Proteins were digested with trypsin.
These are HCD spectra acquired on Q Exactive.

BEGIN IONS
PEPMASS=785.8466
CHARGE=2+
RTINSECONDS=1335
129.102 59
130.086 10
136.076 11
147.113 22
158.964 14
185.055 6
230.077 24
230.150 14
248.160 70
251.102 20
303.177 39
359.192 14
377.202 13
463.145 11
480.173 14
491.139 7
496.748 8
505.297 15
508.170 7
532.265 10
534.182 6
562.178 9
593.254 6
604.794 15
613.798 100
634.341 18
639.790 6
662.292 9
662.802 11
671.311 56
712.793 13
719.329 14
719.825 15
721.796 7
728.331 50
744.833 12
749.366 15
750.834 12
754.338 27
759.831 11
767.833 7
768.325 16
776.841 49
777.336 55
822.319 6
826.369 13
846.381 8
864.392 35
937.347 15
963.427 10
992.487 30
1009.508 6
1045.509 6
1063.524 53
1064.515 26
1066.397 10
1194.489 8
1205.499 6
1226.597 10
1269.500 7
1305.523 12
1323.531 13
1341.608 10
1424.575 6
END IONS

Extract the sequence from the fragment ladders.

The precursor ion (m/z 785.8466, charge 2+) has a neutral mass of 1569.679 Da.

y ions read from the C-terminal end; the starting point is water plus a proton (19.018):
y1 147.113: +128.095 = K
y2 248.160: +101.047 = T
y3 377.202: +129.042 = E
y4 505.297: +128.095 = K
y5 634.341: +129.044 = E
y6 749.366: +115.025 = D
y7 864.392: +115.026 = D
y8 992.487: +128.095 = K
y9 1063.524: +71.037 = A
y10 1226.597: +163.073 = Y
y11 1341.608: +115.011 = tentatively D
Final y -> MH+: 229.08 = a mass that would fit D + N

b series, reading in from the N-terminus, initial value a proton (1.007):
b2 230.077: +229.070 = a mass that would fit D + N
b4 508.170: +278.093 = a mass that would fit D + Y, or F + M, or M + M(+15.99)
b 822.319: +314.149 = a mass that would fit Q + W
b 937.347: +115.028 = D
b 1066.397: +129.050 = E
b 1194.489: +128.092 = K
b 1323.531: +129.042 = E
b 1424.575: +101.044 = T
Last b -> MH+ - H2O (whole peptide): 128.10 = K

Partial sequence: <229.070><115.011>YAKDDEKETK.

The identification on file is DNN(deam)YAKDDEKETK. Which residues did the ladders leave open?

The gap of 229.070 is DN, calculated 229.070.
The gap of 115.011 is N(deam), calculated 115.027.
Peptide mass: 1569.679 Da (calculated).

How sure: 0.99
Fragment ions: {"y1-H2O+": 129.102, "y1-NH3+": 130.086, "imm Y": 136.076, "y1+": 147.113, "b2+": 230.077, "y2-H2O+": 230.150, "y2+": 248.160, "y3-H2O+": 359.192, "y3+": 377.202, "a4+": 480.173, "b4-NH3+": 491.139, "y8++": 496.748, "y4+": 505.297, "b4+": 508.170, "y9++": 532.265, "b5-NH3+": 562.178, "y10-H2O++": 604.794, "y10++": 613.798, "y5+": 634.341, "y11-NH3++": 662.802, "y11++": 671.311, "b12++": 712.793, "y12-H2O++": 719.329, "y12-NH3++": 719.825, "y12++": 728.331, "y6+": 749.366, "p-H2O++": 776.841, "p-NH3++": 777.336, "b7+": 822.319, "y7-H2O+": 846.381, "y7+": 864.392, "b8+": 937.347, "y8+": 992.487, "y9-H2O+": 1045.509, "y9+": 1063.524, "b9+": 1066.397, "b10+": 1194.489, "y10+": 1226.597, "b11-H2O+": 1305.523, "b11+": 1323.531, "y11+": 1341.608, "b12+": 1424.575}